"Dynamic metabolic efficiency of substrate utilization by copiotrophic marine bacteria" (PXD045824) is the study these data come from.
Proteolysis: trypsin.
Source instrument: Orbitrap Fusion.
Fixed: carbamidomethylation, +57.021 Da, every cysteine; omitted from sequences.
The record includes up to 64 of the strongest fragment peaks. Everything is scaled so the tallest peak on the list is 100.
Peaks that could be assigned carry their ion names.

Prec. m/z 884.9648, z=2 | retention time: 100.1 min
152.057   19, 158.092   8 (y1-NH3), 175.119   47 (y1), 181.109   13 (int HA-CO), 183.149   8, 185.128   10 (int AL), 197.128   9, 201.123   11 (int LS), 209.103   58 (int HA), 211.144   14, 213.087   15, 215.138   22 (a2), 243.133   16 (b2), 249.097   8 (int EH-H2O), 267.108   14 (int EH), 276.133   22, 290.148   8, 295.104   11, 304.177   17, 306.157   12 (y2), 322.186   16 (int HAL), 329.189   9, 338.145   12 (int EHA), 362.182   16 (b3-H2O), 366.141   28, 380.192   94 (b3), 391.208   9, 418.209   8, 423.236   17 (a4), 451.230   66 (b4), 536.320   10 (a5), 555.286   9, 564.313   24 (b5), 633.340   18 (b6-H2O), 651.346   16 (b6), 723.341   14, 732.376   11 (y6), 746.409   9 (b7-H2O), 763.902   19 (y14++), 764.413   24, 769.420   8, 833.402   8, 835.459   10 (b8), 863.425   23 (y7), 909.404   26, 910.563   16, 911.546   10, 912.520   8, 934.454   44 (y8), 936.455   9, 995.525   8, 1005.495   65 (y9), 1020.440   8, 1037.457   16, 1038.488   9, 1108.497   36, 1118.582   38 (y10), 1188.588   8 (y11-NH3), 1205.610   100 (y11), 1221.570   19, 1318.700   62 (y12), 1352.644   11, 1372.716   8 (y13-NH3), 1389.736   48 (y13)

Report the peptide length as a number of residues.
Its length is 16 residues.

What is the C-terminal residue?
Arginine, R.

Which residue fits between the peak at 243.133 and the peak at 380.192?
The gap comes to 137.059. The residue that fits is histidine (H), residue mass 137.059.

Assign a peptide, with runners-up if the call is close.
LEHALSLAAMNQALMR
Confidence in the match: confident
Other possibilities: none found

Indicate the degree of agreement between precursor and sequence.
Compared with the calculated m/z (884.9635), the error amounts to +1.5 ppm.

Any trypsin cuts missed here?
None.